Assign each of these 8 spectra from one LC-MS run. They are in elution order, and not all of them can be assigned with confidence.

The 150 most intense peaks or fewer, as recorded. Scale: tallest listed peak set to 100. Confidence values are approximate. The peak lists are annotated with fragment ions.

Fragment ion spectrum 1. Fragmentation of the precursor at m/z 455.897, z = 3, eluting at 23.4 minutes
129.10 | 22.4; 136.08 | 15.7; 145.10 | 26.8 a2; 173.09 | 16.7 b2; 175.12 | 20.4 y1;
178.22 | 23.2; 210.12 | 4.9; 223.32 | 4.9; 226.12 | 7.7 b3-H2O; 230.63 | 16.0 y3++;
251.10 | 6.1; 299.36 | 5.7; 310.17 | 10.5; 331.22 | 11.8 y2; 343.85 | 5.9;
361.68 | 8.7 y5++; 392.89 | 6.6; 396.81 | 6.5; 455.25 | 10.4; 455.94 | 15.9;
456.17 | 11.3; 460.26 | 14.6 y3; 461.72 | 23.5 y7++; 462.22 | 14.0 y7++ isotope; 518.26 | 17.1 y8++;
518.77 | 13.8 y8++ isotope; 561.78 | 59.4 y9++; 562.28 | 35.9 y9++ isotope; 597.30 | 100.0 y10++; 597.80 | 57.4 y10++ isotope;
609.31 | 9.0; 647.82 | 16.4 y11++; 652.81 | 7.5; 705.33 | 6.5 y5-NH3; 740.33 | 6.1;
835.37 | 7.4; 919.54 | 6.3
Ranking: {"ATASIAEFDERR": 0.99}
Modified residues: none | Molecular formula: C57H92N18O21 | Observed mass: 1364.669 Da | Order not shown by the fragments: A6-E7, F8-D9

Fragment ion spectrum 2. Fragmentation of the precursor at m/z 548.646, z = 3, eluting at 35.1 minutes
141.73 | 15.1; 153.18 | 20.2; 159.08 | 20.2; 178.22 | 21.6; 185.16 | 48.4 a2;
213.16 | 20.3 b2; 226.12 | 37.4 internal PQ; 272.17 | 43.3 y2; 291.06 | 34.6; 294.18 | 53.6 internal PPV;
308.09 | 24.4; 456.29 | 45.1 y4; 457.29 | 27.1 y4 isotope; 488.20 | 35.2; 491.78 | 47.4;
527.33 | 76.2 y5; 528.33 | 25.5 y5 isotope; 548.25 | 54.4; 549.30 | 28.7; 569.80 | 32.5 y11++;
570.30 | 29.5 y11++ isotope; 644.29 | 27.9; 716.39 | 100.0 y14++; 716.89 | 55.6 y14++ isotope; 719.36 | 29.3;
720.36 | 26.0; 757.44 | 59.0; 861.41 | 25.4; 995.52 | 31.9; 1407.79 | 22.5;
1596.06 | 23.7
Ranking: {"VLPPVPQNGSQAALPR": 0.90}
Modified residues: none | Molecular formula: C73H122N22O21 | Observed mass: 1642.916 Da | Order not shown by the fragments: V1-L2, P3-V5, P6-Q11, A13-L14, P15-R16

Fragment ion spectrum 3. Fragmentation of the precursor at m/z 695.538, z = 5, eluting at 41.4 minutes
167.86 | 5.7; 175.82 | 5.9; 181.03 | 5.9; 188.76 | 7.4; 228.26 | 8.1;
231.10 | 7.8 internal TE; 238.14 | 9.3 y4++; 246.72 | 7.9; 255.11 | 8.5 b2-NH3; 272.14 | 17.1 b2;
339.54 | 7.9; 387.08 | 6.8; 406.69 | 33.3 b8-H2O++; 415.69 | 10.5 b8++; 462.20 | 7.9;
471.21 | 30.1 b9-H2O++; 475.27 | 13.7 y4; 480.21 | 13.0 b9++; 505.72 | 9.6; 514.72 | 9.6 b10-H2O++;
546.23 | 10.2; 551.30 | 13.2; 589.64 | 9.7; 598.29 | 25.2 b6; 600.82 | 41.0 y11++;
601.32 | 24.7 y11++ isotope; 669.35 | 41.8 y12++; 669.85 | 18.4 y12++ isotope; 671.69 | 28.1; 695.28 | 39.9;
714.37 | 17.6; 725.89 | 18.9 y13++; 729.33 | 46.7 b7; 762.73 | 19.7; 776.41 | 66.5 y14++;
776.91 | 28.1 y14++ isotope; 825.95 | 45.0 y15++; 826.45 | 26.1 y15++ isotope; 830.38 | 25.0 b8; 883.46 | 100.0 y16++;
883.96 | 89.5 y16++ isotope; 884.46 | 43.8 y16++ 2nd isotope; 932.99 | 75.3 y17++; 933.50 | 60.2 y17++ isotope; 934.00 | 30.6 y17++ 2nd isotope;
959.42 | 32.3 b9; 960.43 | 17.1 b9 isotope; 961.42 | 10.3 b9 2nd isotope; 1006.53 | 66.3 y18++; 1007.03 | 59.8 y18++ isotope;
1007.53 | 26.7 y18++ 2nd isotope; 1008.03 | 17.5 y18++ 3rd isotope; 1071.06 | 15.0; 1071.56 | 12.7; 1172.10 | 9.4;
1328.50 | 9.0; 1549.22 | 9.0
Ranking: {"DRPAGTMTESSGGSGAFVDVTLHPEVTLADGSRR": 0.90}
Modified residues: none | Molecular formula: C144H233N45O53S | Observed mass: 3472.654 Da | Order not shown by the fragments: D1-R2, P3-T6, S10-A16, P24-D30, G31-R34

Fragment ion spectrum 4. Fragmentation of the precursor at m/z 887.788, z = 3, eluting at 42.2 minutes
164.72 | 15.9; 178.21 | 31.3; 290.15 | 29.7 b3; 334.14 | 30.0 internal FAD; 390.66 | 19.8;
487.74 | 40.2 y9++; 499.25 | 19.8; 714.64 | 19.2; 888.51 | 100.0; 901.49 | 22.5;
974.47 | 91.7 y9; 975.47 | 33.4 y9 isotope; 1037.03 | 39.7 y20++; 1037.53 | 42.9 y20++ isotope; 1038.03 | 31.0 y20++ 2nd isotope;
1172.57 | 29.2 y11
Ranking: {"AAFADLPVVHGPVTNPTPEQTEAATK": 0.60}
Observed mass: 2660.342 Da

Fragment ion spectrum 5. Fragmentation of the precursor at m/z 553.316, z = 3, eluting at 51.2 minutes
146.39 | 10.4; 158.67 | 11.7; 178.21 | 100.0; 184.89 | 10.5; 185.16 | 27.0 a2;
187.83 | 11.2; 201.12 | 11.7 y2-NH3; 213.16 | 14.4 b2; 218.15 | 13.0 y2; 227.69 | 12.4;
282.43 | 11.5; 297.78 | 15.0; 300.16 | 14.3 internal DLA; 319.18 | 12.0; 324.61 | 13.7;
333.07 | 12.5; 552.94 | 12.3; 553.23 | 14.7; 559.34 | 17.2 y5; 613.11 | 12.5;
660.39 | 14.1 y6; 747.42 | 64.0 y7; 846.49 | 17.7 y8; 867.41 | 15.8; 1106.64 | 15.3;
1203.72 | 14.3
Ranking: {"VLDLAAGTAVSTVELAK": 0.90}
Modified residues: none | Molecular formula: C73H128N18O25 | Observed mass: 1656.926 Da | Order not shown by the fragments: V1-L2, D3-A9, V13-L15, A16-K17

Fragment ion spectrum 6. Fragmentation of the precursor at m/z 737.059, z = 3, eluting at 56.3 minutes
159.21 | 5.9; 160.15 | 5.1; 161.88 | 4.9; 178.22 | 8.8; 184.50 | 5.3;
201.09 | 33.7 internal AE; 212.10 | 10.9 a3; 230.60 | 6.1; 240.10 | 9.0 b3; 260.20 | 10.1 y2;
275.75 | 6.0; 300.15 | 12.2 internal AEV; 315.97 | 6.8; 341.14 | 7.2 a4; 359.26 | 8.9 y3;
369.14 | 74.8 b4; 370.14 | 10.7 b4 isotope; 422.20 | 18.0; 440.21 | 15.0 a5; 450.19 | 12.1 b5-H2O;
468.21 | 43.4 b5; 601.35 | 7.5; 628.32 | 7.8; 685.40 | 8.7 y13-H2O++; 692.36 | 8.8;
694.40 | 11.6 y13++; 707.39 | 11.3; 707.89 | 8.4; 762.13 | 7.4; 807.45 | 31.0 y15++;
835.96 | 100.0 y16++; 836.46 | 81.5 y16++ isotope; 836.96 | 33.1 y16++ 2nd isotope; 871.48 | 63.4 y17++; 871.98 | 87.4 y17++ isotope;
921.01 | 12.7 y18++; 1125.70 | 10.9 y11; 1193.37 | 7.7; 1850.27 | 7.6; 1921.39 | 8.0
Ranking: {"[Gln->pyro-Glu]-QGAEVAGPEFDANGRVIGVVLK": 0.90}
Modified residues: cyclisation to pyroglutamate on the N-terminus | Molecular formula: C98H157N27O31 | Observed mass: 2208.155 Da | Order not shown by the fragments: Q1-A3, P8-E9, F10-D11, A12-V19, L21-K22

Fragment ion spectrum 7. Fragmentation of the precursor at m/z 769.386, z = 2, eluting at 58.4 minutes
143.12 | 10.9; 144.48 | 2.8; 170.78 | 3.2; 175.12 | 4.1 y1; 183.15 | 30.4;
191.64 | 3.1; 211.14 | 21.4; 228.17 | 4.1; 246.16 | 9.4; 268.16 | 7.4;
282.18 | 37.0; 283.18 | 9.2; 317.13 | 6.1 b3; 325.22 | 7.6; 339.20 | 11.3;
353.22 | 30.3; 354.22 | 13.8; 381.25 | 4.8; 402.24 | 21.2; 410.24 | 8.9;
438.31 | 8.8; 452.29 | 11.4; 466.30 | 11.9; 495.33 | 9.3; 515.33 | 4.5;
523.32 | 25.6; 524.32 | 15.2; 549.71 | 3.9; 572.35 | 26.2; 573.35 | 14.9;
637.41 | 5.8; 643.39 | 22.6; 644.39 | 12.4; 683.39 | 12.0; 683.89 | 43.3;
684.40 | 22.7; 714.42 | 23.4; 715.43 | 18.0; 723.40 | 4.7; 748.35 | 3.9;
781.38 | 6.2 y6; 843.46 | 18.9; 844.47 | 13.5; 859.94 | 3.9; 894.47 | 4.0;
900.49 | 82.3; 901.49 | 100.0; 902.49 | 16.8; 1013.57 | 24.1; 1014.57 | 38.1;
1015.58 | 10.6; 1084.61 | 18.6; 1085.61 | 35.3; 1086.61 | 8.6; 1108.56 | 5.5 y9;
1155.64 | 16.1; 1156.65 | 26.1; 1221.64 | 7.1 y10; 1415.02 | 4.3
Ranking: {"NAMLDVLSQDYIR": 0.90}
Modified residues: none | Molecular formula: C66H108N18O22S | Observed mass: 1536.757 Da | Order not shown by the fragments: N1-M3, D5-L7, S8-I12

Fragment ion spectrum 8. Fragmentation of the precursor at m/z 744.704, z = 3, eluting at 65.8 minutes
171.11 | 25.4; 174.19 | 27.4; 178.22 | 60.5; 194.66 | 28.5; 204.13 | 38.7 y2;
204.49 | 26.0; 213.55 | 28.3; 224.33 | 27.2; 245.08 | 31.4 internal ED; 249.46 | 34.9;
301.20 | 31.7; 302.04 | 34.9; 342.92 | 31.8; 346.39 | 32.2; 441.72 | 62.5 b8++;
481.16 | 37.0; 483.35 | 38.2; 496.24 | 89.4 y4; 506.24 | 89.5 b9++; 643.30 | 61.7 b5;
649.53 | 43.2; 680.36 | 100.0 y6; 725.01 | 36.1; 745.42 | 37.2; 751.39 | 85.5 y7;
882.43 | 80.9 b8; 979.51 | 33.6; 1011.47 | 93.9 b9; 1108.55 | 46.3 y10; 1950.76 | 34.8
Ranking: {"ELREDPAAELDELAALYEGK": 0.90}
Modified residues: none | Molecular formula: C97H154N24O36 | Observed mass: 2231.090 Da | Order not shown by the fragments: E1-D5, P6-A8, D11-L13, A15-L16, Y17-E18, G19-K20

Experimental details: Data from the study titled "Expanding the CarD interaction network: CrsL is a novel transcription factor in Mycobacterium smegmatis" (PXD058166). This one is from Mycolicibacterium smegmatis. The sample: material: cells; genotype: wild type (untagged); time: stationary phase (24 h); medium: Middlebrook 7H9 with 0.2% glycerol and 0.05% Tween 80; extract: anti-FLAG immunoprecipitation eluate. The digesting enzyme was trypsin. Mass spectrometer Orbitrap Fusion Lumos, fragmentation HCD.